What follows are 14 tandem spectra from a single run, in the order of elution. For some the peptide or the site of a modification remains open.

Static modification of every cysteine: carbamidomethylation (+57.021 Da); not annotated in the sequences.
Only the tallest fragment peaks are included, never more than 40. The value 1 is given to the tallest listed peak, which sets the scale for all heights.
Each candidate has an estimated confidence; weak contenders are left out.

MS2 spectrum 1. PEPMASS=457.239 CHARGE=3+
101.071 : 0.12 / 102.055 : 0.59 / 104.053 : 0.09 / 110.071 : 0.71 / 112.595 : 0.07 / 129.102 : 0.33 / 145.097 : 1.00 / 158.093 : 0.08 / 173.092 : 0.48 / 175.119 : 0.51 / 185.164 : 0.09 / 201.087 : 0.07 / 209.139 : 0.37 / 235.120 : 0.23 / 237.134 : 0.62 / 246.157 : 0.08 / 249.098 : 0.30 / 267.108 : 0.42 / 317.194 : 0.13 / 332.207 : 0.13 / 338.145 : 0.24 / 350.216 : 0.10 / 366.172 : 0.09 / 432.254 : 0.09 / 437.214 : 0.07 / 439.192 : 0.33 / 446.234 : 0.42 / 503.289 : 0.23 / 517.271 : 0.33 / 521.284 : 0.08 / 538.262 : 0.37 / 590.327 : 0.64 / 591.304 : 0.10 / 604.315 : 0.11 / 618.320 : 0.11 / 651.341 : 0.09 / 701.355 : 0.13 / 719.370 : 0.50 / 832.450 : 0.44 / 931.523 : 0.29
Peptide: TAEHVIESAERK (99%)
Matched peaks: 432.25 = y3, 503.29 = y4, 590.33 = y5, 719.37 = y6, 832.45 = y7, 931.52 = y8, 173.09 = b2, 439.19 = b4, 538.26 = b5, 651.34 = b6, 129.10 = y1-H2O, 701.36 = y6-H2O, 145.10 = a2, 201.09 = internal AE, 249.10 = internal EH-H2O, 267.11 = internal EH, 338.15 = internal AEH, 437.21 = internal AEHV, 102.06 = Imm-E, 110.07 = Imm-H
Another precursor seems to contribute: HVINGTETAEAAR/3 at m/z 456.90, with 175.12 = y1, 237.13 = b2, 246.16 = y2, 317.19 = y3, 350.22 = b3, 446.23 = y4, 517.27 = y5, 521.28 = b5, 618.32 = y6

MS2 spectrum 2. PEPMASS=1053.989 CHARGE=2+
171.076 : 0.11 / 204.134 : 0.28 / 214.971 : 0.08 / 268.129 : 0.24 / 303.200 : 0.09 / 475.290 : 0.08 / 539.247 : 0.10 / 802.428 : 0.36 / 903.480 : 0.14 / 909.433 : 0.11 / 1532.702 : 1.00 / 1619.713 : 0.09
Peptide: STTPTSPSTNDDTPETTAVGK (90%)
Matched peaks: 204.13 = y2, 303.20 = y3, 475.29 = y5, 802.43 = y8, 903.48 = y9, 1532.70 = y15, 1619.71 = y16, 909.43 = y18(2+), 171.08 = b2-H2O

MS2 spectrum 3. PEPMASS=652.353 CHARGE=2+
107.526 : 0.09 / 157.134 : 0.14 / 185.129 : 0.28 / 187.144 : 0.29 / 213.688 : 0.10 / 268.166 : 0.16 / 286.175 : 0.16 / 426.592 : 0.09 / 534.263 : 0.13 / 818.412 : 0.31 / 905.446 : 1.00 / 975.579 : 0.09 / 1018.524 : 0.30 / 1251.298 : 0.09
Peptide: ALTISGQVSQGSR (90%)
Matched peaks: 534.26 = y5, 818.41 = y8, 905.45 = y9, 1018.52 = y10, 185.13 = b2, 286.18 = b3, 268.17 = b3-H2O, 157.13 = a2

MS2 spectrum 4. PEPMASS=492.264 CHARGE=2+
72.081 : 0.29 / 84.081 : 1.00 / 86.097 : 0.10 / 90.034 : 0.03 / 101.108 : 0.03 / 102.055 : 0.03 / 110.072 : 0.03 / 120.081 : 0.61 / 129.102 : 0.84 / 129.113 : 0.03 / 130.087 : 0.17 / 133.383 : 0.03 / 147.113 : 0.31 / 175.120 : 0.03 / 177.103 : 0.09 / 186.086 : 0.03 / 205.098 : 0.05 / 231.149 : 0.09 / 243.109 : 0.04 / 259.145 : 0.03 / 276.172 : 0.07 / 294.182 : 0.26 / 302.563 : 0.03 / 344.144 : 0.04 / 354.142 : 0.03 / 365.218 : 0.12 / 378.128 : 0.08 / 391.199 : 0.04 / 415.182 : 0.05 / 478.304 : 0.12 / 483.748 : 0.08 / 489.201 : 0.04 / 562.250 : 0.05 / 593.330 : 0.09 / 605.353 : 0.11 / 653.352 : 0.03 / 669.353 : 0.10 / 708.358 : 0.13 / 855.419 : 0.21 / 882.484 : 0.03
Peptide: KFDDIAFK (99%)
Matched peaks: 147.11 = y1, 294.18 = y2, 365.22 = y3, 478.30 = y4, 593.33 = y5, 708.36 = y6, 855.42 = y7, 276.17 = b2, 391.20 = b3, 129.10 = y1-H2O, 130.09 = y1-NH3, 259.15 = b2-NH3, 489.20 = b4-NH3, 101.11 = a1, 483.75 = parent-NH3(2+), 344.14 = internal DDI, 378.13 = internal FDD, 415.18 = internal DDIA, 84.08 = Imm-K-NH3, 86.10 = Imm-L/I, 120.08 = Imm-F

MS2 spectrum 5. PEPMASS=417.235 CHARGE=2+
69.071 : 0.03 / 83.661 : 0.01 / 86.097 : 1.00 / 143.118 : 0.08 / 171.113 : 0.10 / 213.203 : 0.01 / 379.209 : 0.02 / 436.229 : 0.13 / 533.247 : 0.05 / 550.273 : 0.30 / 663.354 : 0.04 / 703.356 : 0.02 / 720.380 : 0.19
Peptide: IGINGFGR (99%)
Matched peaks: 379.21 = y3, 436.23 = y4, 550.27 = y5, 663.35 = y6, 720.38 = y7, 171.11 = b2, 533.25 = y5-NH3, 703.36 = y7-NH3, 143.12 = a2, 86.10 = Imm-L/I

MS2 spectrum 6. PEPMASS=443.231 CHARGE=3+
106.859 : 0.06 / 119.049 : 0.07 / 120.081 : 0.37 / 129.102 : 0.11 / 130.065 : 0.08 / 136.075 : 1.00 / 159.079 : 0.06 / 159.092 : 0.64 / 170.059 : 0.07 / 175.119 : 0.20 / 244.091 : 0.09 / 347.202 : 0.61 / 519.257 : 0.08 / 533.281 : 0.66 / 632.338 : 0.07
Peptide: IKDAGFYWATR (90%)
Matched peaks: 175.12 = y1, 347.20 = y3, 533.28 = y4, 632.34 = b6, 244.09 = internal DAG, 120.08 = Imm-F, 136.08 = Imm-Y, 159.09 = Imm-W

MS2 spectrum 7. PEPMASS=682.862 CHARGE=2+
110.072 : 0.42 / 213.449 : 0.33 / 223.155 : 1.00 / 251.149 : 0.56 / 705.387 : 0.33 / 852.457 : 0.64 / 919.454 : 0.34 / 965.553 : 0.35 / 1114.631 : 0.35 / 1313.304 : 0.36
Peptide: EAAQLFSASTIAR (90%)
Matched peaks: 705.39 = y7, 852.46 = y8, 965.55 = y9

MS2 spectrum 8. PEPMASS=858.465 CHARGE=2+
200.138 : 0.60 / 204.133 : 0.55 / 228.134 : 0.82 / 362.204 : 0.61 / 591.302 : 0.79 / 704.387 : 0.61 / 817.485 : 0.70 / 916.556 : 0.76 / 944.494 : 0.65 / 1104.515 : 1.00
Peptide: INAGETDVVLLGATGTGK (90%)
Matched peaks: 204.13 = y2, 362.20 = y4, 591.30 = y7, 704.39 = y8, 817.49 = y9, 916.56 = y10, 228.13 = b2, 200.14 = a2

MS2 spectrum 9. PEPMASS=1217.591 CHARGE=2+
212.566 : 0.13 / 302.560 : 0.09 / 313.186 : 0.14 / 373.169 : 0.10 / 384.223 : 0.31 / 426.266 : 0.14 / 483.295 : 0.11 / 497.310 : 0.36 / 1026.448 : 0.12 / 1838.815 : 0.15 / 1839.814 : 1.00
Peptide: IAAAVAVPVSADLDDGYGDAGETTR (60%) or something else (40%)
Matched peaks: 1026.45 = y10, 1838.82 = y18, 426.27 = b5, 497.31 = b6, 313.19 = internal AAAV, 373.17 = internal VSAD

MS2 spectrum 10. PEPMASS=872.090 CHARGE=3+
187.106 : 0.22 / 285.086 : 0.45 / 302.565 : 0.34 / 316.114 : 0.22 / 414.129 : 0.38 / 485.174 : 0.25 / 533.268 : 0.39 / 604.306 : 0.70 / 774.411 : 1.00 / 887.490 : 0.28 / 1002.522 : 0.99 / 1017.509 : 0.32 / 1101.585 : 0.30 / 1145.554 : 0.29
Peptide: WDEAAGEIVQHNYVDLGIAAATDR (90%)
Matched peaks: 533.27 = y5, 604.31 = y6, 774.41 = y8, 887.49 = y9, 1002.52 = y10, 1101.59 = y11, 316.11 = internal DEA

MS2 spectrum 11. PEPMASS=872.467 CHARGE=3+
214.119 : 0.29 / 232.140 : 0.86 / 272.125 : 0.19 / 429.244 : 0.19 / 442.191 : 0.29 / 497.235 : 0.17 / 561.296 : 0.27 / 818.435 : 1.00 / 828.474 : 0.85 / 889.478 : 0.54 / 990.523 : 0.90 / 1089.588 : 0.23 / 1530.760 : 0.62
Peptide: STTATAIVNLLPGTGEVTAGSITLDGR (90%)
Matched peaks: 232.14 = y2, 561.30 = y5, 818.44 = y8, 889.48 = y9, 990.52 = y10, 1089.59 = y11, 1530.76 = y16, 272.13 = b3-H2O, 214.12 = internal VN, 442.19 = internal PGTGE

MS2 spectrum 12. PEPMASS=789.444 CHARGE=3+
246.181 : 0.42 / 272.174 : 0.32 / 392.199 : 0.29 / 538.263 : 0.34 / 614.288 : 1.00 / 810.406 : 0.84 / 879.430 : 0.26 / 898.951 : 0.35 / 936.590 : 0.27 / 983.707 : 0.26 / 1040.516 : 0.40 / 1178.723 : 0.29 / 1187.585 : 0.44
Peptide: DVQRDPVHQIIEHIDLLVVK (90%)
Matched peaks: 246.18 = y2, 936.59 = y8, 1178.72 = y10, 614.29 = b5, 810.41 = b7, 538.26 = b9(2+)

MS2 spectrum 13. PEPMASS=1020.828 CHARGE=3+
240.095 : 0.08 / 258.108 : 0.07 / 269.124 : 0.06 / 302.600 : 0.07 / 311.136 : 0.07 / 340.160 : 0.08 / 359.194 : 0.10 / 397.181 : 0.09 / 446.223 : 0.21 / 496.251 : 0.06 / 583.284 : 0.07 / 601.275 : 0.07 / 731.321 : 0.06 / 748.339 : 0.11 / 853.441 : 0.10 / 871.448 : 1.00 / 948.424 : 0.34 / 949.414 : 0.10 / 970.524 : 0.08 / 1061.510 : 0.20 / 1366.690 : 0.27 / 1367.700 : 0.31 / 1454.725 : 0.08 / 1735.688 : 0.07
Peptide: NPQNFFAEIEQAAFSPGNQVPGTGISPDK (90%)
Matched peaks: 359.19 = y3, 446.22 = y4, 871.45 = y9, 970.52 = y10, 1366.69 = y14, 340.16 = b3, 601.28 = b5, 748.34 = b6, 948.42 = b8, 1061.51 = b9, 853.44 = y9-H2O, 731.32 = b6-NH3, 258.11 = internal EQ, 269.12 = internal PGN, 397.18 = internal PGNQ, 496.25 = internal PGNQV, 1367.70 = y14 13C

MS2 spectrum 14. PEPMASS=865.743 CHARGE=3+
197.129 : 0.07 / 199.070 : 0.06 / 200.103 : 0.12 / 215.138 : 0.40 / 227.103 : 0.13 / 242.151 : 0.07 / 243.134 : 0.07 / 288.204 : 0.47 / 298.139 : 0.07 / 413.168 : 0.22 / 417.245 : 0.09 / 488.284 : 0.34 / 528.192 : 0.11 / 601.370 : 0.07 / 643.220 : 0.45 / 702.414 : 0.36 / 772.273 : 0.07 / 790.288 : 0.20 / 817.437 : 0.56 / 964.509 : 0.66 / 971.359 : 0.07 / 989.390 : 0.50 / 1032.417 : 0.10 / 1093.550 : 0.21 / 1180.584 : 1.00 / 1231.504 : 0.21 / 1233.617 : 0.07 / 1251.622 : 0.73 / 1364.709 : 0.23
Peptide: ELPEADDDFAQIASEFDTIAELR (99%)
Matched peaks: 288.20 = y2, 417.25 = y3, 488.28 = y4, 601.37 = y5, 702.41 = y6, 817.44 = y7, 964.51 = y8, 1093.55 = y9, 1180.58 = y10, 1251.62 = y11, 1364.71 = y12, 243.13 = b2, 1032.42 = b9, 1231.50 = b11, 1233.62 = y11-H2O, 215.14 = a2, 200.10 = internal AQ, 227.10 = internal PE, 242.15 = internal QI, 298.14 = internal PEA, 413.17 = internal PEAD, 528.19 = internal PEADD, 643.22 = internal PEADDD

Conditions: This sample is of Microbacterium sp. origin. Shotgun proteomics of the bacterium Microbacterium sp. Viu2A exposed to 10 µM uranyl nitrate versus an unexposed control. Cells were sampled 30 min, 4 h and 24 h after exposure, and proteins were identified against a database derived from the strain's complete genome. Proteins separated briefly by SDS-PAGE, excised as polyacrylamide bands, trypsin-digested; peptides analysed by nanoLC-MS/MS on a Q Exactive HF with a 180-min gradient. Conditions of this sample: strain: Viu2A. Protein digestion was performed with trypsin. MS/MS acquired on Q Exactive HF.